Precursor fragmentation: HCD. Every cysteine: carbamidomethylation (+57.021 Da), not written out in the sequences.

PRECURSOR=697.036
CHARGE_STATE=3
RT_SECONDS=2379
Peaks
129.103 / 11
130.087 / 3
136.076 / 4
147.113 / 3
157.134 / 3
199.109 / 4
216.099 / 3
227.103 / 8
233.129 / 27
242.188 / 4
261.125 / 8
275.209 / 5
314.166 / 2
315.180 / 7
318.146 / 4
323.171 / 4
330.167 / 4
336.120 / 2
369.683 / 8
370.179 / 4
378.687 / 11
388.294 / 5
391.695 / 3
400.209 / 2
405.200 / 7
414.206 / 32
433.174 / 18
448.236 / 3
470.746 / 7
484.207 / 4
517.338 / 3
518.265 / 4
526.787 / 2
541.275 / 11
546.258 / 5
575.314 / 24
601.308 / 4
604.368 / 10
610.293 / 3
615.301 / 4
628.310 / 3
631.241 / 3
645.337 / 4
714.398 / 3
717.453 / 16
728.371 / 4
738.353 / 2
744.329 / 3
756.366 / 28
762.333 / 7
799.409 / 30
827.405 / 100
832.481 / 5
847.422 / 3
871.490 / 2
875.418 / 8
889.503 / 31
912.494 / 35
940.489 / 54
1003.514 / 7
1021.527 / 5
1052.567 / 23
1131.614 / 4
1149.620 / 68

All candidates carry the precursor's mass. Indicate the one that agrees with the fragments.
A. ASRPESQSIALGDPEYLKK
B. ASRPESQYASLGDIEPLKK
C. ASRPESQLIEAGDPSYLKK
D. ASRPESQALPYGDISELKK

Answer: D, ASRPESQALPYGDISELKK.

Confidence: near certain, 99%
Peaks accounted for: y1+ = 147.113; y2+ = 275.209; y3+ = 388.294; y4+ = 517.338; y5+ = 604.368; y6+ = 717.453; y7+ = 832.481; y8+ = 889.503; y9+ = 1052.567; y9++ = 526.787; y10+ = 1149.620; y10++ = 575.314; b3+ = 315.180; b5+ = 541.275; b6+ = 628.310; b7+ = 756.366; b7++ = 378.687; b8+ = 827.405; b8++ = 414.206; b9+ = 940.489; b9++ = 470.746; y1-H2O+ = 129.103; y1-NH3+ = 130.087; y8-H2O+ = 871.490; y10-H2O+ = 1131.614; b6-H2O+ = 610.293; b7-H2O+ = 738.353; b7-H2O++ = 369.683; b8-H2O++ = 405.200; a7+ = 728.371; a8+ = 799.409; a9+ = 912.494; internal PE-CO = 199.109; internal SQ = 216.099; internal PE = 227.103; internal PY-CO = 233.129; internal LK = 242.188; internal PY = 261.125; internal PYG = 318.146; internal ISE = 330.167; internal YGD = 336.120; internal PYGD = 433.174; internal PYGDI = 546.258; immonium Y = 136.076